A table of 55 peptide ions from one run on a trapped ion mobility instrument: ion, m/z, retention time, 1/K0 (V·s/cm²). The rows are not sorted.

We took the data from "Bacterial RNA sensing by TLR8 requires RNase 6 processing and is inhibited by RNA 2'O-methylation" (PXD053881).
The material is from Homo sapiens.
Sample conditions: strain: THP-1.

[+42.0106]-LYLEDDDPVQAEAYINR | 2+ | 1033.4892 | 82.0 min | 1.190
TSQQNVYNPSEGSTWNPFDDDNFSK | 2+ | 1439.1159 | 75.2 min | 1.339
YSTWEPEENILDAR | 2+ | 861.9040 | 68.6 min | 1.106
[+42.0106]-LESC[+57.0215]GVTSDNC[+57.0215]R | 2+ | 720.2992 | 19.6 min | 0.963
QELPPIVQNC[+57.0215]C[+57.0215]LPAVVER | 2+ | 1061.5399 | 74.2 min | 1.194
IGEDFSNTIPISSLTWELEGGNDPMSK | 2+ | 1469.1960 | 89.8 min | 1.424
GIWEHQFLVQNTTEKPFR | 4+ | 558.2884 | 60.4 min | 0.834
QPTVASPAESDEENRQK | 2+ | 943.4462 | 9.5 min | 1.128
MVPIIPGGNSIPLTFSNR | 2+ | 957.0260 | 83.3 min | 1.147
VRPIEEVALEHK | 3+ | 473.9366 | 23.0 min | 0.803
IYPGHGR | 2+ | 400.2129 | 2.9 min | 0.765
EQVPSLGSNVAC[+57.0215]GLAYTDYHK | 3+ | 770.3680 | 63.3 min | 0.990
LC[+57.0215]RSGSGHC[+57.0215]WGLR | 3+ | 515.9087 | 30.8 min | 0.798
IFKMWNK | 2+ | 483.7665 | 33.6 min | 0.838
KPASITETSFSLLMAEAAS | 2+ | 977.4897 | 84.4 min | 1.189
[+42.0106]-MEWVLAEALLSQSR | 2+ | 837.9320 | 95.5 min | 1.143
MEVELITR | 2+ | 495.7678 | 44.2 min | 0.840
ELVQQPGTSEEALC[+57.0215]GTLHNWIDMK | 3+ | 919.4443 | 81.3 min | 1.127
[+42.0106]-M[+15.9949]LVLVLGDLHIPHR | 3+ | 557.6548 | 82.9 min | 0.844
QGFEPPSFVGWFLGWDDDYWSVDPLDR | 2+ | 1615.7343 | 95.3 min | 1.473
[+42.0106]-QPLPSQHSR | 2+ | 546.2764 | 13.4 min | 0.883
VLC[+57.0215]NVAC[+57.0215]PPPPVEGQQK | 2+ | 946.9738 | 37.6 min | 1.132
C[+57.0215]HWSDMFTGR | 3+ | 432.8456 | 45.0 min | 0.730
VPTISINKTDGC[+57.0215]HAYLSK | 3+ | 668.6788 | 36.5 min | 0.916
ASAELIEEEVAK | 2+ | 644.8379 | 43.5 min | 0.932
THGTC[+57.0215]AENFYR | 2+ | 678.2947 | 12.5 min | 0.945
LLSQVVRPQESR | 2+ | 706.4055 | 21.5 min | 1.008
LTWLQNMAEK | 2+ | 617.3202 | 59.6 min | 0.933
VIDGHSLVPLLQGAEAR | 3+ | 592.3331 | 69.1 min | 0.834
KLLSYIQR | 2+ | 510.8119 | 25.8 min | 0.877
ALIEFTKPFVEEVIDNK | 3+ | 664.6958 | 83.6 min | 0.907
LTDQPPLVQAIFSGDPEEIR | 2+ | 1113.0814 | 87.4 min | 1.225
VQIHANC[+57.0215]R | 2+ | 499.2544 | 6.3 min | 0.822
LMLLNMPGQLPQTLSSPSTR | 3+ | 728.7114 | 83.1 min | 0.906
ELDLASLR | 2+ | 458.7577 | 51.7 min | 0.803
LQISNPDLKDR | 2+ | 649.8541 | 25.7 min | 1.003
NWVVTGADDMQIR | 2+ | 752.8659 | 62.3 min | 0.991
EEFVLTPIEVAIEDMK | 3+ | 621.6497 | 92.9 min | 0.914
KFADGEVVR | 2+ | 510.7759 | 11.0 min | 0.834
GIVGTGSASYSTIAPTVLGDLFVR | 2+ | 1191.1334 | 90.4 min | 1.276
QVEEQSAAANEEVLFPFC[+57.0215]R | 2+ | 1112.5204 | 75.2 min | 1.195
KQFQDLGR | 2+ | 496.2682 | 10.0 min | 0.836
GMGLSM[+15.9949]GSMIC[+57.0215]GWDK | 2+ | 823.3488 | 65.0 min | 1.057
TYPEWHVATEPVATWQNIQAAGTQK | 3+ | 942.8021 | 73.1 min | 1.003
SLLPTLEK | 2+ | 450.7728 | 49.4 min | 0.794
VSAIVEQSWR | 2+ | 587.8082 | 38.4 min | 0.883
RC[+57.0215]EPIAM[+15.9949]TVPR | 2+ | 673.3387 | 14.3 min | 0.963
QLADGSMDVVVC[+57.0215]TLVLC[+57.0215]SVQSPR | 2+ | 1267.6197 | 89.1 min | 1.319
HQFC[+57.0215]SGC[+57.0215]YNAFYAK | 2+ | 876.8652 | 34.4 min | 1.078
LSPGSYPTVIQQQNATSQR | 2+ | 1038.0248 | 44.2 min | 1.161
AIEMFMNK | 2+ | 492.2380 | 42.4 min | 0.821
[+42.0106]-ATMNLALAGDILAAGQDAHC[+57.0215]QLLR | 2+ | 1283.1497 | 87.4 min | 1.535
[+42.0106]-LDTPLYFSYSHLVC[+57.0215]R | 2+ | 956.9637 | 81.7 min | 1.224
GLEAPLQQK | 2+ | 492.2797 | 9.5 min | 0.859
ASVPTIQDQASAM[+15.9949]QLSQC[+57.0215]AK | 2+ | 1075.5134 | 44.3 min | 1.191